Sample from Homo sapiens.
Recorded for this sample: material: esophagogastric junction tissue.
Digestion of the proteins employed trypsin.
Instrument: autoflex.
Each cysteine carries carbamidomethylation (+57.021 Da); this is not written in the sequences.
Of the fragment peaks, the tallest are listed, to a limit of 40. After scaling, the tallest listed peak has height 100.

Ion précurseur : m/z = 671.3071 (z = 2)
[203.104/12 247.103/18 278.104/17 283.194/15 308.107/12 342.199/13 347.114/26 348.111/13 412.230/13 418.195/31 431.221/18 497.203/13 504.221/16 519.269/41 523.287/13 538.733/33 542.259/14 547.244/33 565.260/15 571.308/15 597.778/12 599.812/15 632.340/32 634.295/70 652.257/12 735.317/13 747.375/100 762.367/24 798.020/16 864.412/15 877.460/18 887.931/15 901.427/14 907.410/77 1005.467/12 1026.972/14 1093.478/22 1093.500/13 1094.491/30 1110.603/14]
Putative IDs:
1. FTWCLDACIR | 99%
Elemental formula: C59H88N16O16S2
Theoretical neutral mass: 1340.6006 Da
Intensity explained: 44%
Bonds covered: 6 of 9
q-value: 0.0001
From protein: Negative elongation factor B (NELFB, Q8WX92)
Location: 262-271
Species: Homo sapiens
Measured neutral mass: 1340.600 Da
Identified fragments:
ion	m/z
y(4)	519.269
y(5)	634.295
y(6)	747.375
y(7)	907.410
y(8)	1093.500
y(8)^2+	547.244
y(9)^2+	597.778
y(8)-17^2+	538.733
internal-WC	347.114